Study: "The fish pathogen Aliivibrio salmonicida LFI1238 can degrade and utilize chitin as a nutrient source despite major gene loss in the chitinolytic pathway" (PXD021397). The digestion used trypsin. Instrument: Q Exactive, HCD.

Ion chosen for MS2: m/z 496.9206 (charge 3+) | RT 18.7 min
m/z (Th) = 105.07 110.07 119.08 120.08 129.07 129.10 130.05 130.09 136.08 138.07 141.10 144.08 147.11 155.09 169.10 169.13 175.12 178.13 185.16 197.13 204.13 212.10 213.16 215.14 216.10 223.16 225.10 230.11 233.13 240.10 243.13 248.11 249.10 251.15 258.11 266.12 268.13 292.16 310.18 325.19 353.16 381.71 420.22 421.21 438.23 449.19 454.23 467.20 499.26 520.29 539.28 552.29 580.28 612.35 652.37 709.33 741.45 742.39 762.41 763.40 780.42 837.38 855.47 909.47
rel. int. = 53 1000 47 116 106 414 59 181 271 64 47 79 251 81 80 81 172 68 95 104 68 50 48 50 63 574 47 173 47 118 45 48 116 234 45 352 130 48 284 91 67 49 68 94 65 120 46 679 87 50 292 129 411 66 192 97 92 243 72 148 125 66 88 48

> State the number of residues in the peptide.
12 residues.

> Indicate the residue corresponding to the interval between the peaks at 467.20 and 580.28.
The separation is 113.08, consistent with leucine or isoleucine (L/I) at residue mass 113.08.

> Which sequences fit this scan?
1. HQSNIEQLTQYK (0.99)

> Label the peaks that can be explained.
imm H 110.07; b4 467.20; y1-18 129.10; b5 580.28; b2 266.12; y4 539.28; y2 310.18; imm Y 136.08; y1 147.11; y5 652.37; y1-17 130.09; internal TQ 230.11; y6-17 763.40; a5 552.29; y6 780.42; b4-18 449.19; internal EQ-18 240.10; b2-17 249.10; internal LT-18 197.13; b6 709.33; y3-17 421.21; y6-18 762.41; y3-18 420.22; b3 353.16; b7 837.38; y3 438.23; internal QS 216.10; internal TQ-18 212.10; internal LT 215.14; y6-18^2+ 381.71; y2-18 292.16; y7 909.47; b2-18 248.11; b4-18^2+ 225.10; internal EQ 258.11; internal IE 243.13